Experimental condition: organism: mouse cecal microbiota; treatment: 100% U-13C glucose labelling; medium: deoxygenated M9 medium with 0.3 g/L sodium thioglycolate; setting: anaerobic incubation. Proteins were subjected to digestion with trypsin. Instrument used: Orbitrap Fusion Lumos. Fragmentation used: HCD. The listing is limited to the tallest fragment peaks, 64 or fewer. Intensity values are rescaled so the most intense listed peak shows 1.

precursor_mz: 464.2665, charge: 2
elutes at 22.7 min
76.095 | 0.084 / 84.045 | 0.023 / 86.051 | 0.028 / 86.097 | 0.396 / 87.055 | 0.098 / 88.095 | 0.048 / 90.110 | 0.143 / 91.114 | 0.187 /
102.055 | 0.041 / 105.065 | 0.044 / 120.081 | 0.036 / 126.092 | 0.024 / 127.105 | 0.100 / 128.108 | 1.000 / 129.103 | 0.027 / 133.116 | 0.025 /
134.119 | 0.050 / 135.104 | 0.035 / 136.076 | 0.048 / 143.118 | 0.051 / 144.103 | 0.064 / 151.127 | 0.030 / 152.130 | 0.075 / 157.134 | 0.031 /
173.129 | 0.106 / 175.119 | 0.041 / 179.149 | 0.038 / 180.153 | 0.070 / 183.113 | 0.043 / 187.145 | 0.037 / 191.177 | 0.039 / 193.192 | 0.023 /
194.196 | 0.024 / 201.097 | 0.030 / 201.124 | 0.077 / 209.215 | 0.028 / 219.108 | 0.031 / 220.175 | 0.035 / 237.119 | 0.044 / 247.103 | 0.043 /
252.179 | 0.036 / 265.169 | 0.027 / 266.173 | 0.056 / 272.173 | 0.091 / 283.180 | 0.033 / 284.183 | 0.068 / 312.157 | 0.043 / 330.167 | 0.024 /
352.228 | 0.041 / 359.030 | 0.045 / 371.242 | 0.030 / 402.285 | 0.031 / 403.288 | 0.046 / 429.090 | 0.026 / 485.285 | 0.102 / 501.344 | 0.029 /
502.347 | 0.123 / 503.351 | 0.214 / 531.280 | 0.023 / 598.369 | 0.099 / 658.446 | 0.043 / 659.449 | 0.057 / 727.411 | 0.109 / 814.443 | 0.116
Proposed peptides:
- LSELNVPR - 99%
Formula: C40H70N12O13; Theoretical neutral mass: 926.5185 Da; Error: -0.1 ppm; Matched intensity: 29%; Bond coverage: 7 of 7
Fragment annotation: 175.12 (y(1)), 272.17 (y(2)), 371.24 (y(3)), 485.29 (y(4)), 598.37 (y(5)), 727.41 (y(6)), 814.44 (y(7)), 201.12 (b(2)), 330.17 (b(3)), 183.11 (b(2)-H2O), 312.16 (b(3)-H2O), 173.13 (a(2)), 84.05 (imm E-H2O), 86.10 (imm L/I), 87.06 (imm N), 102.06 (imm E)